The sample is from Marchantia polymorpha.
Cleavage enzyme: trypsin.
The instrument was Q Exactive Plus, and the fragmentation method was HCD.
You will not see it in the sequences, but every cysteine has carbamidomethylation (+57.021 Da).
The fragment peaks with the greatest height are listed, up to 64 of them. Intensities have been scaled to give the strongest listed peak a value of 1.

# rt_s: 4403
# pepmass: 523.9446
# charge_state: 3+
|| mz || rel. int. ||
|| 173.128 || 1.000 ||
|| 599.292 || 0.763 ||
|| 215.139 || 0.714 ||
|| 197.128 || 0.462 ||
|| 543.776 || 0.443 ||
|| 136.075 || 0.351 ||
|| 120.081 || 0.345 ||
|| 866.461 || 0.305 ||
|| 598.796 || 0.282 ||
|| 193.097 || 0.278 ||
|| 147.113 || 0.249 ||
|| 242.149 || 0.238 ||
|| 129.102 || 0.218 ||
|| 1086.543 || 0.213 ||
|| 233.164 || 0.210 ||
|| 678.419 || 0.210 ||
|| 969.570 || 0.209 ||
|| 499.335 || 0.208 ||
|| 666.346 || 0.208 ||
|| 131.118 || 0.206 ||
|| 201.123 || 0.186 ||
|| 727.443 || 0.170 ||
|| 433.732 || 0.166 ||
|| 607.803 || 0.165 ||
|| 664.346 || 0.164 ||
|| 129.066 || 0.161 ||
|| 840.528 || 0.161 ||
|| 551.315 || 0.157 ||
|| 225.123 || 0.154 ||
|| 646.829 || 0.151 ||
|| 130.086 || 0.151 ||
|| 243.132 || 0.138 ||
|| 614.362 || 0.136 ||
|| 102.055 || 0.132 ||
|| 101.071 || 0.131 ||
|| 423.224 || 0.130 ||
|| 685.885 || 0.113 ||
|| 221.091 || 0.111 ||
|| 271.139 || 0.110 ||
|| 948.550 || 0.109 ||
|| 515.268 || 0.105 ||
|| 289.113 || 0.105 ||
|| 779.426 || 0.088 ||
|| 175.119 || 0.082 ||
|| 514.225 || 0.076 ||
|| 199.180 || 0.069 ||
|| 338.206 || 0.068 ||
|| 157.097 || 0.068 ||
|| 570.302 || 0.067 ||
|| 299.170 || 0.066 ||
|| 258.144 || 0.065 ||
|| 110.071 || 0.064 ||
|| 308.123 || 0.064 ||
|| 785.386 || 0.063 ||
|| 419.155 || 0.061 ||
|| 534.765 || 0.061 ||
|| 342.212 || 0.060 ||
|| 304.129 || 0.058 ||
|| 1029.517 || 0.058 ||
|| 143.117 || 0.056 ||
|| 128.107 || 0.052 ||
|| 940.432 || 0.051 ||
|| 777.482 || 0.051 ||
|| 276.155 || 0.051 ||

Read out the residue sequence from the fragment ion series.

The precursor m/z of 523.9446 at charge 3+ translates to a neutral mass of 1568.812 Da.

y-ion series, C-terminus onward, starting at 19.018 (water plus a proton):
y1 147.113: +128.095 = K
y2 276.155: +129.042 = E
y3 423.224: +147.069 = F
y4 551.315: +128.091 = K
y5 666.346: +115.031 = D
y6 779.426: +113.080 = L/I
y7 866.461: +87.035 = S
y8 1029.517: +163.056 = Y
y9 1086.543: +57.026 = G
Gap between the last y ion and the whole peptide (MH+): 483.28 = a gap (residues unknown)

These singly charged ions give only part of the sequence: [483.28]GYSLDKFEK. L = Leu or Ile.

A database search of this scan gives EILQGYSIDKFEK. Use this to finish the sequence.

EILQ accounts for the 483.28 gap (calc. 483.269).
Calculated mass 1568.809 Da; observed 1568.812 Da.

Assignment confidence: 99%
Matched peaks: Imm-Q (101.071) | a1 (102.055) | Imm-F (120.081) | y1-18 (129.102) | y1-17 (130.086) | Imm-Y (136.075) | y1 (147.113) | int. GY-28 (193.097) | a2 (215.139) | int. GY (221.091) | b2-18 (225.123) | int. LQ (242.149) | b2 (243.132) | y2-18 (258.144) | y2 (276.155) | int. LQG (299.170) | int. GYS (308.123) | b3-18 (338.206) | y3 (423.224) | y7(2+) (433.732) | y8(2+) (515.268) | y9-18(2+) (534.765) | y9(2+) (543.776) | y4 (551.315) | y10-18(2+) (598.796) | y10-17(2+) (599.292) | y10(2+) (607.803) | y11(2+) (664.346) | y5 (666.346) | y6 (779.426) | y7 (866.461) | y8 (1029.517) | y9 (1086.543)
Probable co-eluting peptide: SISSNIEIIDVRPK/3 at m/z 524.30, with b2 (201.123) | y4 (499.335) | y5 (614.362) | y6 (727.443) | y7 (840.528) | y8 (969.570)